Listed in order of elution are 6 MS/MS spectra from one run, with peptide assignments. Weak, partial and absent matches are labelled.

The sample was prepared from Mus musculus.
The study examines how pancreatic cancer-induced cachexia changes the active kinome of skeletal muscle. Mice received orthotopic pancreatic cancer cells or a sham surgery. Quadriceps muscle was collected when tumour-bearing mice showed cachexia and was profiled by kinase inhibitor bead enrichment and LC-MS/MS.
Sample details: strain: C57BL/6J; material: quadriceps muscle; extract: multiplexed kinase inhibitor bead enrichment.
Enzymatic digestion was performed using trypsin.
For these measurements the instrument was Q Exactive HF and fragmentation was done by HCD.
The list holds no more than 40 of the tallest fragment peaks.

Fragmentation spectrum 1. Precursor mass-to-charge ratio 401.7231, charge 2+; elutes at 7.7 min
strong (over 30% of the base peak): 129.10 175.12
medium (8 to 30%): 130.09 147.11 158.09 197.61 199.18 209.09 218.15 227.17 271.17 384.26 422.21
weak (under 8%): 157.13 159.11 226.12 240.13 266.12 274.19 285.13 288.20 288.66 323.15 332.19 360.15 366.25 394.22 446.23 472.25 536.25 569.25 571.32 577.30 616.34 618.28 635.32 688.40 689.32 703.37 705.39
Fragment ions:
* 147.11 = y1 +K
* 332.19 = y4 +GAG
* 446.23 = y5 +N
* 616.34 = y7 +AV
* 703.37 = y8 +S
* 129.10 = y1-H2O
* 130.09 = y1-NH3
* 240.13 = b3-H2O
* 159.11 = a2
Peptide candidates:
* VSAVNGAGK: 90%
Molecular formula: C33H59N11O12
Mass error: -3.5 ppm
Species: Mus musculus
Order not fixed by the main ion series: A3-V4, G6-G8

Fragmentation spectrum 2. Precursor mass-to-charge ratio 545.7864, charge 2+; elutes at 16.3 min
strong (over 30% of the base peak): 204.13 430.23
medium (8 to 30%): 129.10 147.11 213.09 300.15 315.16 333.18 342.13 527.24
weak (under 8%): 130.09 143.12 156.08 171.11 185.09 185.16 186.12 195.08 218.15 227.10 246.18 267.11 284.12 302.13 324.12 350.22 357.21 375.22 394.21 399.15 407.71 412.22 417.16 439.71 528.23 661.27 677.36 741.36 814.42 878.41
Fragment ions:
* 147.11 = y1 +K
* 218.15 = y2 +A
* 741.36 = y6
* 878.41 = y7 +H
* 439.71 = y7++
* 350.22 = b3 +LVH
* 129.10 = y1-H2O
* 130.09 = y1-NH3
* 677.36 = y6-CH4SO
* 814.42 = y7-CH4SO
* 407.71 = y7-CH4SO++
* 185.16 = a2
Peptide candidates:
* LVHYM[Oxidation]NVAK: 90%
Molecular formula: C49H79N13O13S
Mass error: -5.4 ppm
Species: Mus musculus
Order not fixed by the main ion series: L1-V2, Y4-V7

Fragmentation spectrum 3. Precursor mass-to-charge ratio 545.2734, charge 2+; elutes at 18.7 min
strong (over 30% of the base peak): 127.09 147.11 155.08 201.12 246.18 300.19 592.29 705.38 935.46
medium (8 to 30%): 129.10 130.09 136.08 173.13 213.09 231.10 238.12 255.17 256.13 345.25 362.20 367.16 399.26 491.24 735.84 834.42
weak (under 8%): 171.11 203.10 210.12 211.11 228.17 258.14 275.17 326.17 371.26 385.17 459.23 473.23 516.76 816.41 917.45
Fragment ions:
* 147.11 = y1 +K
* 275.17 = y2 +Q
* 362.20 = y3 +S
* 491.24 = y4 +E
* 592.29 = y5 +T
* 705.38 = y6 +L
* 834.42 = y7 +E
* 935.46 = y8 +T
* 516.76 = y9++ +P
* 155.08 = b2 +GP
* 256.13 = b3 +T
* 385.17 = b4 +E
* 129.10 = y1-H2O
* 130.09 = y1-NH3
* 258.14 = y2-NH3
* 473.23 = y4-H2O
* 816.41 = y7-H2O
* 917.45 = y8-H2O
* 459.23 = y8-H2O++
* 238.12 = b3-H2O
* 367.16 = b4-H2O
* 127.09 = a2
* 203.10 = internal TE-CO
* 213.09 = internal TE-H2O
* 231.10 = internal TE
Peptide candidates:
* GPTELTESQK: 99%
Molecular formula: C45H76N12O19
Mass error: -2.5 ppm
Species: Mus musculus
Order not fixed by the main ion series: none

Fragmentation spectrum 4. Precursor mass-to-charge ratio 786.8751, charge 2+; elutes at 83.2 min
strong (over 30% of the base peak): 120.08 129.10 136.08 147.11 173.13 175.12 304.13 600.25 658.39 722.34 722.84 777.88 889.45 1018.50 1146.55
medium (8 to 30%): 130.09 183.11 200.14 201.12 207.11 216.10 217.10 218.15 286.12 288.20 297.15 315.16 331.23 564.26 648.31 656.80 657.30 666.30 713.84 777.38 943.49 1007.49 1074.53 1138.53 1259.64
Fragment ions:
* 147.11 = y1 +K
* 218.15 = y2 +A
* 331.23 = y3 +L
* 658.39 = y6 +PMV
* 1007.49 = y9 +DSM[Oxidation]
* 1138.53 = y10 +M
* 129.10 = y1-H2O
* 130.09 = y1-NH3
* 200.14 = y2-H2O
* 201.12 = y2-NH3
* 943.49 = y9-CH4SO
* 1074.53 = y10-CH4SO
* 217.10 = b2-H2O
* 304.13 = b3-H2O
* 207.11 = a2
* 120.08 = imm(F)
Peptide candidates:
* FSSLMDSM[Oxidation]PMVLAK: 85%
Molecular formula: C68H113N15O21S3
Mass error: -2.6 ppm
Species: Mus musculus
Order not fixed by the main ion series: F1-L4, D6-M8, P9-V11
Probably co-isolated: VTNLQEGAIYYFR (2+, m/z 787.40): y1 175.12, b3 315.16, y4 648.31, y7 889.45, y8 1018.50, y9 1146.55, y10 1259.64

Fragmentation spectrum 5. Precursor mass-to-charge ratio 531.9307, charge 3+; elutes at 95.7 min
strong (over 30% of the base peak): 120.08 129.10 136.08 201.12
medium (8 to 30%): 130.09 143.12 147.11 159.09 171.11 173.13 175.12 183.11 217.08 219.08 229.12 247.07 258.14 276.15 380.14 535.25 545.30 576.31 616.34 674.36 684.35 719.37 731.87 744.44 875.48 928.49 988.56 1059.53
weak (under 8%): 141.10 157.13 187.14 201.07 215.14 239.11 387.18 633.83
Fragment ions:
* 147.11 = y1 +K
* 276.15 = y2 +E
* 535.25 = y4 +MQ
* 719.37 = y6 +AL
* 1059.53 = b9
* 129.10 = y1-H2O
* 130.09 = y1-NH3
* 258.14 = y2-H2O
* 387.18 = y3-NH3
* 215.14 = a2
Peptide candidates:
* ELEEKM[Oxidation]VALMQEK: 90%
Molecular formula: C67H116N16O24S2
Mass error: -5.5 ppm
Order not fixed by the main ion series: E1-V7, A8-L9, M10-Q11

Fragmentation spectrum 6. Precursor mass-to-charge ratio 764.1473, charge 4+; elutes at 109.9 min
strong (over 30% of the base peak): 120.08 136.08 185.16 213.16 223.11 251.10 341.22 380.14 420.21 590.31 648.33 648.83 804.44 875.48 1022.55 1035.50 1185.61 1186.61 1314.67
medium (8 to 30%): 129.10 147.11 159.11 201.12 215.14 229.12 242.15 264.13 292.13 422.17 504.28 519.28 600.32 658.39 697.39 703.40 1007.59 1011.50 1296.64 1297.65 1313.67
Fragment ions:
* 147.11 = y1 +K
* 159.11 = y3++ +AV
* 658.39 = y6 +PML
* 697.39 = y13++
* 1011.50 = b10
* 129.10 = y1-H2O
* 120.08 = imm(F)
* 136.08 = imm(Y)
Peptide candidates:
* VSAINHFGQGPYLEFPGTMHLVPMLAVK: 60%
Probably co-isolated: VIQYFATIAVTGDK (2+, m/z 763.41): b2 213.16, b3 341.22, y4 420.21, b4 504.28, y5 519.28, y6 590.31, y7 703.40, y8 804.44, y9 875.48, y10 1022.55, y11 1185.61, y12 1313.67